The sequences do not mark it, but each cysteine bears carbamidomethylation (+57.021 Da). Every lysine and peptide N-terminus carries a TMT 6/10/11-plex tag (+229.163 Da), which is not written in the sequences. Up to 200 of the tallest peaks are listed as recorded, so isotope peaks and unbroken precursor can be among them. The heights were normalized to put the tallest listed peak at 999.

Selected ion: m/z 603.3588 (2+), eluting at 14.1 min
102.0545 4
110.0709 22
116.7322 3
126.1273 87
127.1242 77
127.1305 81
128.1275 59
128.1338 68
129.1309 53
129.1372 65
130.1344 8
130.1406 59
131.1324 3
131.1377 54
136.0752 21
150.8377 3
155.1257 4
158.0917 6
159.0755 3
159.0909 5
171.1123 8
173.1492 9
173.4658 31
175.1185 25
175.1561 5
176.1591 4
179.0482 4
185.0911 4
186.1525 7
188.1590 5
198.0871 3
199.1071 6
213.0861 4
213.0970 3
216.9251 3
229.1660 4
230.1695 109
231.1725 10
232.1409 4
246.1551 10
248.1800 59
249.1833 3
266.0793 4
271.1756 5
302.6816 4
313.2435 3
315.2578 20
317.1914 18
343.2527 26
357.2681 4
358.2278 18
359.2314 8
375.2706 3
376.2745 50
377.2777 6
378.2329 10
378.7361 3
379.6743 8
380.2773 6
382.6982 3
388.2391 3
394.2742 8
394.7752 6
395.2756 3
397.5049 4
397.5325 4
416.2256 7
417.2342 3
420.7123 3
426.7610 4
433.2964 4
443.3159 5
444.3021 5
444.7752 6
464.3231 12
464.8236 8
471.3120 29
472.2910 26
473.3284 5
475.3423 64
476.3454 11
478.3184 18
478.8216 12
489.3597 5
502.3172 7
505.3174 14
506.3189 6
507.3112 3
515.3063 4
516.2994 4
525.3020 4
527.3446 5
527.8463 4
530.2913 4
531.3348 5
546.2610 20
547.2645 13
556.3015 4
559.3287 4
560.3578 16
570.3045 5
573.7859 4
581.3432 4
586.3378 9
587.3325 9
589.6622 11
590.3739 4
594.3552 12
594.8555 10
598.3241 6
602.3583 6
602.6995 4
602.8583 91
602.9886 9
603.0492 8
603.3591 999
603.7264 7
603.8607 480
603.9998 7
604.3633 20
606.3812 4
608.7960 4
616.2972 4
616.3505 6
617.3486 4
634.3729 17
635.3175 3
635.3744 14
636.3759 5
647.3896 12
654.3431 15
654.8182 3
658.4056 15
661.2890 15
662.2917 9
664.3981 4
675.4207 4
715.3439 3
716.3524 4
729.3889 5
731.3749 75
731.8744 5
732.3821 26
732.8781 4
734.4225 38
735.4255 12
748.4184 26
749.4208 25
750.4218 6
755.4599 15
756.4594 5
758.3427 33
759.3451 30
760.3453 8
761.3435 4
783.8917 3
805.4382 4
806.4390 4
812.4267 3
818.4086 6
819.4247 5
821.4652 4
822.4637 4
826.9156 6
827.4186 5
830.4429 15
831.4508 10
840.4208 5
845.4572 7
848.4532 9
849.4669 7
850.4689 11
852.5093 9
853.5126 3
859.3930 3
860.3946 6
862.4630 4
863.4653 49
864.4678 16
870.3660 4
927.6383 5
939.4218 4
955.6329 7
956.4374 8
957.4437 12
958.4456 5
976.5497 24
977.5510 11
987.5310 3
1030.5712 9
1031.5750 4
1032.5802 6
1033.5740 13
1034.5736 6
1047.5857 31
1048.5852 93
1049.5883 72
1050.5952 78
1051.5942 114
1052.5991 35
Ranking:
- IESGDVK [0.99]
Formula: C47[13C]8H94N10[15N]2O17 | Theoretical neutral mass: 1204.7069 Da | Intensity explained: 61% | Source protein: Eliminates the production of nonsense-containing-like protein (CTHT_0062910, G0SE91) | Position in protein: 332-338 | Organism: Chaetomium thermophilum | Residues whose order the peaks leave open: none
Marked peaks: {"102.0545": "imm. E", "126.1273": "tag reporter", "127.1242": "tag reporter", "127.1305": "tag reporter", "128.1275": "tag reporter", "128.1338": "tag reporter", "129.1309": "tag reporter", "129.1372": "tag reporter", "130.1344": "tag reporter", "130.1406": "tag reporter", "131.1324": "tag reporter", "131.1377": "tag reporter", "230.1695": "intact tag", "231.1725": "intact tag M+1", "315.2578": "a(1)+", "343.2527": "b(1)+", "376.2745": "y(1)+", "377.2777": "y(1)+ M+1", "444.3021": "a(2)+", "472.2910": "b(2)+", "475.3423": "y(2)+", "476.3454": "y(2)+ M+1", "531.3348": "a(3)+", "559.3287": "b(3)+", "590.3739": "y(3)+", "594.3552": "prec-H2O++", "594.8555": "prec-H2O++ M+1", "603.3591": "prec++", "603.8607": "prec++ M+1", "604.3633": "prec++ M+2", "616.3505": "b(4)+", "617.3486": "b(4)+ M+1", "647.3896": "y(4)+", "731.3749": "b(5)+", "732.3821": "b(5)+ M+1", "734.4225": "y(5)+", "735.4255": "y(5)+ M+1", "812.4267": "b(6)-H2O+", "830.4429": "b(6)+", "831.4508": "b(6)+ M+1", "845.4572": "y(6)-H2O+", "863.4653": "y(6)+", "864.4678": "y(6)+ M+1"}

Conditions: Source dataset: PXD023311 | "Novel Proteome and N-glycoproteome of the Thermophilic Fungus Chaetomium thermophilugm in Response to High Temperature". Sample origin: Thermochaetoides thermophila. Conditions of this sample: strain: CGMCC 3.17990; material: mycelium; medium: CCM medium; time: 3 days growth; temperature: 30, 50 and 55 °C mixed in one TMT set; fraction: 9. The digesting enzyme was trypsin. MS2 spectra: HCD, acquired on Q Exactive Plus.